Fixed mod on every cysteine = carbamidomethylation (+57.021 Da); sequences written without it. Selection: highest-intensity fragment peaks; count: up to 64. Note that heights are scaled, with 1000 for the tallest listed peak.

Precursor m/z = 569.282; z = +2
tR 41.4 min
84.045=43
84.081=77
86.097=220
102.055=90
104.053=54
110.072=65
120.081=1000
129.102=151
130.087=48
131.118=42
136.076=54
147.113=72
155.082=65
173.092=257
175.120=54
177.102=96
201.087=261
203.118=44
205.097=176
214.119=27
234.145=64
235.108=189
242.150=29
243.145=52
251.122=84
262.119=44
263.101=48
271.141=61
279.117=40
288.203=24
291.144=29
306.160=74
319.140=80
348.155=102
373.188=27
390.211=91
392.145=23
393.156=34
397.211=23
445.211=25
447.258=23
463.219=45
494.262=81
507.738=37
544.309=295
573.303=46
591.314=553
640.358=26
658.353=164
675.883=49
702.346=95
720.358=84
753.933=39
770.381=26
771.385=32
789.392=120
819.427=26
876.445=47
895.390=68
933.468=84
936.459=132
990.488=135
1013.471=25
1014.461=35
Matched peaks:
ion	m/z
imm. E-18	84.045
imm. K-17	84.081
imm. E	102.055
imm. F	120.081
y1-18	129.102
y1-17	130.087
imm. Y	136.076
y1	147.113
a2	177.102
b2	205.097
int GGV	214.119
y2	234.145
b3	262.119
int GGGV	271.141
a4	291.144
b4	319.140
int PYS	348.155
y3	397.211
int PPYS	445.211
y4	494.262
y5-18	573.303
y5	591.314
y6-18	702.346
y6	720.358
y7	819.427
y8	876.445
y9	933.468
y10	990.488
Sequence: FGGGVEPPYSK (0.99)
Modifications: none
Elemental formula: C53H76N12O16
Theoretical neutral mass: 1136.5502 Da
Backbone bonds with an ion: 10 of 10
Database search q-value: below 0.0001
Neutral mass: 1136.549 Da
Order taken from the database: none

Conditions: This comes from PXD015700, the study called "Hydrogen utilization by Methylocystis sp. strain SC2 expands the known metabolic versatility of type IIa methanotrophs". The biological material was derived from Methylocystis hydrogenophila. Recorded for this sample: strain: SC2; material: cells. Digestion: trypsin. Source instrument: Q Exactive.